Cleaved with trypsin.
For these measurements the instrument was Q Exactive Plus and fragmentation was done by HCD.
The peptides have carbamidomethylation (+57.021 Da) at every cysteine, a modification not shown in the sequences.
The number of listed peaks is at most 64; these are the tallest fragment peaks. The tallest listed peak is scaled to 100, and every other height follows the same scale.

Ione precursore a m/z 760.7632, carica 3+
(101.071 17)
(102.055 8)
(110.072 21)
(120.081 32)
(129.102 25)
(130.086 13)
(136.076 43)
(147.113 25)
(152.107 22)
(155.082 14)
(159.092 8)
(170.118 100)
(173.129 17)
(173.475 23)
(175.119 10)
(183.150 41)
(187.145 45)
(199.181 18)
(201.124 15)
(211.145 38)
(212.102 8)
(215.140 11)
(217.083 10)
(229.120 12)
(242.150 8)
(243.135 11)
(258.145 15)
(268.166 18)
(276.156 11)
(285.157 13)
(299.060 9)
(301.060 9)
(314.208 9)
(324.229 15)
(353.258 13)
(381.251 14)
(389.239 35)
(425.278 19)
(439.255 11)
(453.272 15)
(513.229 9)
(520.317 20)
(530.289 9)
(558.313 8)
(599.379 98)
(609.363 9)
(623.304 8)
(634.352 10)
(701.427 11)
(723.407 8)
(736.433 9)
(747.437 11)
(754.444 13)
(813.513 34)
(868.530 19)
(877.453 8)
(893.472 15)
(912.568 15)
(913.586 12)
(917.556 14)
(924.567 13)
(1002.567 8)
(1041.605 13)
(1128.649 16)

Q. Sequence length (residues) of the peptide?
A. Residues: 20.

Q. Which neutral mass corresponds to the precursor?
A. Neutral mass: 2279.268 Da; formula: (m/z − 1.00728) × 3.

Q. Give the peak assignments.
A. 147.113: y1 +K | 276.156: y2 +E | 389.239: y3 +L | 599.379: y5 +PI | 813.513: y6 +K[hydroxyisobutyryl] | 912.568: y7 +V | 1128.649: y9 +SE | 268.166: b3 +IGP | 381.251: b4 +I | 609.363: b6 +LD | 723.407: b7 +N | 129.102: y1-H2O | 130.086: y1-NH3 | 258.145: y2-H2O | 893.472: b9-H2O | 353.258: a4 | 324.229: int PIL | 425.278: int K[hydroxyisobutyryl]PI | 439.255: int PILD | 453.272: int PILE | 101.071: Imm-Q | 102.055: Imm-E

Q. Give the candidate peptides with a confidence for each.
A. IGPILDNSTLQSEVK[hydroxyisobutyryl]PILEK [probable, 90%]